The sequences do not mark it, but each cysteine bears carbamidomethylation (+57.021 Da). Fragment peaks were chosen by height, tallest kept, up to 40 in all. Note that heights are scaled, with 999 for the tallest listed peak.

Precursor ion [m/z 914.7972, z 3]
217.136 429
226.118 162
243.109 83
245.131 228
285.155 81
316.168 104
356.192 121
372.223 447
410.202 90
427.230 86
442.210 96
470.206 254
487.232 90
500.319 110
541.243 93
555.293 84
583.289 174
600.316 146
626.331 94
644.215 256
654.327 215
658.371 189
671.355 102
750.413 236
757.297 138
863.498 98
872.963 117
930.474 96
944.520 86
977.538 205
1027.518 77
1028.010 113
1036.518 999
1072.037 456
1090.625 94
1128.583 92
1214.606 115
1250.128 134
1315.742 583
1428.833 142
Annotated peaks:
ion	m/z
y_3+ +PQK	372.223
y_4+ +K	500.319
y_6+ +SY	750.413
y_7+ +I	863.498
y_8+ +N	977.538
y_9+ +L	1090.625
y_11+ +PQ	1315.742
y_11++	658.371
y_12+ +L	1428.833
y_16++	872.963
y_17++ +D	930.474
y_19++ +PD	1036.518
y_20++ +A	1072.037
y_21++ +L	1128.583
b_2+ +ML	245.131
b_3+ +A	316.168
b_5+ +GN	487.232
b_6+ +L	600.316
b_7+ +A	671.355
y_19-H2O++	1027.518
y_19-NH3++	1028.010
b_5-NH3+	470.206
b_6-NH3+	583.289
b_7-NH3+	654.327
a_2+	217.136
PQ internal	226.118
AGN internal	243.109
GNL internal	285.155
QLN internal	356.192
Peptide: MLAGNLAPDDGSGDLPQLNISYKPQK
Posterior probability: 99%
Competing matches: none
Elemental formula: C119H192N32O40S | Precursor error: +0.1 ppm | From protein: ATP-binding cassette sub-family E member 1 (NEZAVI_LOCUS3029, A0A9P0EBN7)

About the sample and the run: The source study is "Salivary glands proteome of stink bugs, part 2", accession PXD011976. Species: Nezara viridula. The protease here was trypsin. Acquired on Q Exactive Plus.